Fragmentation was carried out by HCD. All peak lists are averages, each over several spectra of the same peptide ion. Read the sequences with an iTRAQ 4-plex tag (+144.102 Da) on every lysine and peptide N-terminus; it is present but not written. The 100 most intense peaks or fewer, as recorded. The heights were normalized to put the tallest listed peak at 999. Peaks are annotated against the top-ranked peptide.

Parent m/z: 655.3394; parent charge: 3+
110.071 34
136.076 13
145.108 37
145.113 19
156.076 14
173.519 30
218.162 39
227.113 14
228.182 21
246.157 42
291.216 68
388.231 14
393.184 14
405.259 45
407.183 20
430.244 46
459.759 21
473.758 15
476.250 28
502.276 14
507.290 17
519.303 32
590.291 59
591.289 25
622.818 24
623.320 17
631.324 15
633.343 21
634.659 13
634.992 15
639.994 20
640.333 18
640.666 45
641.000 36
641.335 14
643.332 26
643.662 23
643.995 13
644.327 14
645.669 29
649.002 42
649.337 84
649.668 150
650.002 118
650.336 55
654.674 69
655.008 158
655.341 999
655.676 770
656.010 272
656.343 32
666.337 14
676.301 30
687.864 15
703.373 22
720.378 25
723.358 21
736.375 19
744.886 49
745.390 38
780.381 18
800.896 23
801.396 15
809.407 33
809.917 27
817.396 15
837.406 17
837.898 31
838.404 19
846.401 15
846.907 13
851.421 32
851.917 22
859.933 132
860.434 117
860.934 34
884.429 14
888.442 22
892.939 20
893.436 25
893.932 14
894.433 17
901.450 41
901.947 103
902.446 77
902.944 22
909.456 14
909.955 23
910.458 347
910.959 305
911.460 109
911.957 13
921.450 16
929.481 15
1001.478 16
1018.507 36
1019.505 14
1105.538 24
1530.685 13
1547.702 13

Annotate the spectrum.
291.216 (y1 +K), 405.259 (y2 +N), 519.303 (y3 +N), 633.343 (y4 +N), 720.378 (y5 +S), 921.450 (y7 +SN), 1018.507 (y8 +P), 1105.538 (y9 +S), 631.324 (y10(2+) +R), 687.864 (y11(2+) +I), 744.886 (y12(2+) +N), 809.407 (y13(2+) +E), 859.933 (y14(2+) +T), 246.157 (b1 +T), 476.250 (b3 +TE), 590.291 (b4 +N), 703.373 (b5 +I), 430.244 (b6(2+) +R), 473.758 (b7(2+) +S), 622.818 (b10(2+) +PSN), 666.337 (b11(2+) +S), 723.358 (b12(2+) +N), 780.381 (b13(2+) +N), 837.406 (b14(2+) +N), 388.231 (y2-NH3), 502.276 (y3-NH3), 817.396 (y6-NH3), 1001.478 (y8-NH3), 736.375 (y12-NH3(2+)), 800.896 (y13-NH3(2+)), 851.421 (y14-NH3(2+)), 929.481 (b7-NH3), 218.162 (a1), 649.337 (prec-H2O(3+)), 649.668 (prec-NH3(3+)), 655.341 (prec(3+)), 145.108 (cleaved tag), 591.289 (b4 isotope), 623.320 (b10(2+) isotope), 650.002 (prec-NH3(3+) isotope), 650.336 (prec-NH3(3+) 2nd isotope), 655.676 (prec(3+) isotope), 656.010 (prec(3+) 2nd isotope), 656.343 (prec(3+) 3rd isotope), 745.390 (y12(2+) isotope), 801.396 (y13-NH3(2+) isotope), 809.917 (y13(2+) isotope), 837.898 (b14(2+) isotope), 838.404 (b14(2+) 2nd isotope), 851.917 (y14-NH3(2+) isotope), 860.434 (y14(2+) isotope), 860.934 (y14(2+) 2nd isotope), 1019.505 (y8 isotope)

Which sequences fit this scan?
TTENIRSPSNSNNNK, probability 0.99

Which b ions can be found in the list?
b1, b3, b4, b5, b6, b7, b10, b11, b12, b13 and b14.